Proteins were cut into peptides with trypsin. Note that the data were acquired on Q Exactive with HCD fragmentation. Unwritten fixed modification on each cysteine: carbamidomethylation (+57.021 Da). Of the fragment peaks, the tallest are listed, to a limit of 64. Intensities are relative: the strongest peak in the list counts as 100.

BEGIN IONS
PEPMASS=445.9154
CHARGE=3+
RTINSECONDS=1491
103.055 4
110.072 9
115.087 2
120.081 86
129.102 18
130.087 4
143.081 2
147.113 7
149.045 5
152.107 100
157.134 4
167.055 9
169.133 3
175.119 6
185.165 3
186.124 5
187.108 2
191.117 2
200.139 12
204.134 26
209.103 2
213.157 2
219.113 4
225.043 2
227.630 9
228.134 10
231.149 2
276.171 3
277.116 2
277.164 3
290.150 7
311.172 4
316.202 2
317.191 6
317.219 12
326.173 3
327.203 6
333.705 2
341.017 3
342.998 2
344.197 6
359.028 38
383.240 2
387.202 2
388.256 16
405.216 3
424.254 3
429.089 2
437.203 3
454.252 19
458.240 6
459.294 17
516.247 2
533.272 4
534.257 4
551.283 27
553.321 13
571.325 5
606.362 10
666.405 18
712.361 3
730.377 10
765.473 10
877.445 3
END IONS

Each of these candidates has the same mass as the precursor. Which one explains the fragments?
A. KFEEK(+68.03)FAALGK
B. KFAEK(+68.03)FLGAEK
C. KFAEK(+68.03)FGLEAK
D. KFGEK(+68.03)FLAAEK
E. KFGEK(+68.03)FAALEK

The peptide is KFEEK(+68.03)FAALGK (A). Matched ions (b and y): 11 for A, 2 for B, 2 for C, 2 for D and 2 for E.

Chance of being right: 0.99
Peak identities: y1 +K at 147.113, y2 +G at 204.134, y3 +L at 317.219, y4 +A at 388.256, y5 +A at 459.294, y6 +F at 606.362, b2 +KF at 276.171, b3 +E at 405.216, b4 +E at 534.257, b5 +K(+68.03) at 730.377, b6 +F at 877.445, y1-H2O at 129.102, y1-NH3 at 130.087, y2-H2O at 186.124, y2-NH3 at 187.108, b3-H2O at 387.202, b4-H2O at 516.247, b5-H2O at 712.361, int(FAA) at 290.150, imm F at 120.081